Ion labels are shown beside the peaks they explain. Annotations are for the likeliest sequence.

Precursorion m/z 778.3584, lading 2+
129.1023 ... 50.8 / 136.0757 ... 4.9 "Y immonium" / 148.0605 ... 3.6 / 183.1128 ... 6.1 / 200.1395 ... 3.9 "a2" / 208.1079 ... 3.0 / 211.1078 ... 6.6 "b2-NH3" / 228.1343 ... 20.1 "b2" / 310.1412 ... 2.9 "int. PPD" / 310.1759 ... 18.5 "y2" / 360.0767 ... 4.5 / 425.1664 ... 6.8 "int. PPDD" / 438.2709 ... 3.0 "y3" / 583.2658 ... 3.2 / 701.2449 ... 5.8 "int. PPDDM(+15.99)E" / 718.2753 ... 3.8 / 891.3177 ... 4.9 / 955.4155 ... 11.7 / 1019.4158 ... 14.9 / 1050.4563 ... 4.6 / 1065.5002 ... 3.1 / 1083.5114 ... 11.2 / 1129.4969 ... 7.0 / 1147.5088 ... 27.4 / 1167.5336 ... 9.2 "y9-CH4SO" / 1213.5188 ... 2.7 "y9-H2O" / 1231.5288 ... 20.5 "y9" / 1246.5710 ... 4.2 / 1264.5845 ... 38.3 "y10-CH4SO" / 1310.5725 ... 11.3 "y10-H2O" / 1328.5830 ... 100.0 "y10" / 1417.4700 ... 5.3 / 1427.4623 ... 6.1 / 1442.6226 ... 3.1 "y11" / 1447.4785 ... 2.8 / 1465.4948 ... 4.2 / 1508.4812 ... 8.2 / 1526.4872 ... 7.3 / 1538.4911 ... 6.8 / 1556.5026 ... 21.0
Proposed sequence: INPPDDM(+15.99)EW(+3.99)KKY (less likely, 35%)
Precursor neutral mass: 1554.702 Da

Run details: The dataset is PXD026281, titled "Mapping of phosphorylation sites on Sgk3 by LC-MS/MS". The sample was sourced from Homo sapiens. Recorded for this sample: strain: HEK 293T cells (expression host); material: purified recombinant Sgk3 protein; extract: GluC digest. Protease for the digest: Glu-C. Instrument: Q Exactive. Multiply charged fragments may be listed at their singly charged m/z, since the data were charge-deconvoluted.